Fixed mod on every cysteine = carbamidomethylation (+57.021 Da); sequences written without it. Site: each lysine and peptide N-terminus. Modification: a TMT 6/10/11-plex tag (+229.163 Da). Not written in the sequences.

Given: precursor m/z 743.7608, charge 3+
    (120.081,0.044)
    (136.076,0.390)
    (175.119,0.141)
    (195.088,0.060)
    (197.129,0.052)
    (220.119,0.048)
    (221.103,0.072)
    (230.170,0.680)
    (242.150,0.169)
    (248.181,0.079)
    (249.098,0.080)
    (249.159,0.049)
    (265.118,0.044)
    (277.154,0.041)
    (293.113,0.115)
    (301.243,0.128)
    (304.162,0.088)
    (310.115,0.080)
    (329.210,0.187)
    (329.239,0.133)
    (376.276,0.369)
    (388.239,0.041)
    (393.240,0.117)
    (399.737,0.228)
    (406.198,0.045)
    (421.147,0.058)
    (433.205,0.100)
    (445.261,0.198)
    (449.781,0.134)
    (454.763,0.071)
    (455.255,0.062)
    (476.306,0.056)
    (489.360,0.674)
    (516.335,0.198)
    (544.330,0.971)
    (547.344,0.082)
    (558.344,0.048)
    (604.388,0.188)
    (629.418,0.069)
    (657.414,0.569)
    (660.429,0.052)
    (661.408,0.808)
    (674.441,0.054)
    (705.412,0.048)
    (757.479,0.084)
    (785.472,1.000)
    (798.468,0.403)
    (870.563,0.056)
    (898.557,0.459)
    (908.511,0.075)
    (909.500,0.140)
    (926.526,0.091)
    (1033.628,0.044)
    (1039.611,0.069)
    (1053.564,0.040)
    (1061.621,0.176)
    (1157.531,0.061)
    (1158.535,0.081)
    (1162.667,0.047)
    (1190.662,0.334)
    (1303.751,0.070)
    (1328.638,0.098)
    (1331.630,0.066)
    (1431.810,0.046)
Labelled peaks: 376.276 (y1), 489.360 (y2), 604.388 (y3), 661.408 (y4), 798.468 (y5), 399.737 (y5^2+), 926.526 (y6), 1039.611 (y7), 388.239 (b2), 445.261 (b3), 544.330 (b4), 657.414 (b5), 785.472 (b6), 898.557 (b7), 1061.621 (b8), 1190.662 (b9), 1303.751 (b10), 1431.810 (b11), 908.511 (y6-H2O), 909.500 (y6-NH3), 454.763 (y6-H2O^2+), 455.255 (y6-NH3^2+), 516.335 (a4), 629.418 (a5), 757.479 (a6), 870.563 (a7), 1033.628 (a8), 1162.667 (a9), 195.088 (internal-HG), 242.150 (internal-IQ), 249.159 (internal-LY-CO), 265.118 (internal-YE-CO), 277.154 (internal-LY), 293.113 (internal-YE), 310.115 (internal-HGD), 406.198 (internal-LYE), 136.076 (immonium Y), 230.170 (whole tag)
Ranked matches:
1) GTGVIQLYEIQHGDLK (prob. 99%)
PTMs: only the fixed ones
Molecular formula: C95[13C]8H167N23[15N]2O29
Calculated mass: 2228.2571 Da
Precursor mass error: +1.6 ppm
Matched intensity: 81%
Backbone bonds with an ion: 14 of 15
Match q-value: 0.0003
Source protein: Dynein axonemal assembly factor 10 (DNAAF10, Q96MX6)
Protein positions: 42-57
Neutral mass: 2228.261 Da

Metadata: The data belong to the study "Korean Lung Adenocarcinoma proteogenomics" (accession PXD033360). Species of origin: Homo sapiens. The sample: material: lung tissue; clinical group: never-smoker lung adenocarcinoma without EGFR or ALK alteration; extract: tryptic peptides, high-pH reversed-phase fraction, global proteome; fraction: 22. Enzyme: trypsin. Instrument used: Q Exactive. Fragmentation used: HCD.